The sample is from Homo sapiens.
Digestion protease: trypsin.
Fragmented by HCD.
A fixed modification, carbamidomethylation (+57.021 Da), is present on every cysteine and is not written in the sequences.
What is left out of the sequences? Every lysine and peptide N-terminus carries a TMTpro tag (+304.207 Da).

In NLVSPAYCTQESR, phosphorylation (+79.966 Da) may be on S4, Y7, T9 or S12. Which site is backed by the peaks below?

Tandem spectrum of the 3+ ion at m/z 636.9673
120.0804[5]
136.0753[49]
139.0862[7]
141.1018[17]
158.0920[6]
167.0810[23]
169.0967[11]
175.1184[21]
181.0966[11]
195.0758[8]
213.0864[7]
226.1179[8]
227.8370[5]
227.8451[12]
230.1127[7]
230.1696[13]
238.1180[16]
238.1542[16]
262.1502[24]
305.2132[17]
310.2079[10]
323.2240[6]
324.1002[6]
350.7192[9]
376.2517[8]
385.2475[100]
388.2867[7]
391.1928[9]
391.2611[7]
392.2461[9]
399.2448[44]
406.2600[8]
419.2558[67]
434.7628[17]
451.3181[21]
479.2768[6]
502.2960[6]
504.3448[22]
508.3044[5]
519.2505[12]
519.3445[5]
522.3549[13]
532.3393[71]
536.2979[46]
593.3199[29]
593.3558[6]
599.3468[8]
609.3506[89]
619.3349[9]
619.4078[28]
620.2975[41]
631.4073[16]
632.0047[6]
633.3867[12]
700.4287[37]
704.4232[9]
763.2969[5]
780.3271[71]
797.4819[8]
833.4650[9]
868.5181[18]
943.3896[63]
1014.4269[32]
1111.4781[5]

A fit to y7 at 943.3896, y8 at 1014.4269 and y9 at 1111.4781 is obtained with S4 and not with Y7. y5 at 620.2975, y6 at 780.3271 and y7 at 943.3896 can be matched with the modification on S4, but not with it on T9. S4 accounts for y5 at 620.2975, y6 at 780.3271 and y7 at 943.3896, which S12 cannot do. Result: site S4, NLVS[Phospho]PAYCTQESR.

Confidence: 0.99
Explained peaks: y6 at 780.3271, b2 at 532.3393, b1 at 419.2558, y7 at 943.3896, immonium Y at 136.0753, y5 at 620.2975, b4-H3PO4 at 700.4287, y8 at 1014.4269, y2 at 262.1502, a2 at 504.3448, y1 at 175.1184, b6-H3PO4 at 868.5181, internal PA-CO at 141.1018, intact tag at 305.2132, b3 at 631.4073, y4 at 519.2505, internal PA at 169.0967, y3 at 391.1928, b5-H3PO4 at 797.4819, a1 at 391.2611, internal TQ at 230.1127, y1-NH3 at 158.0920, internal YC at 324.1002, y9 at 1111.4781, y6-NH3 at 763.2969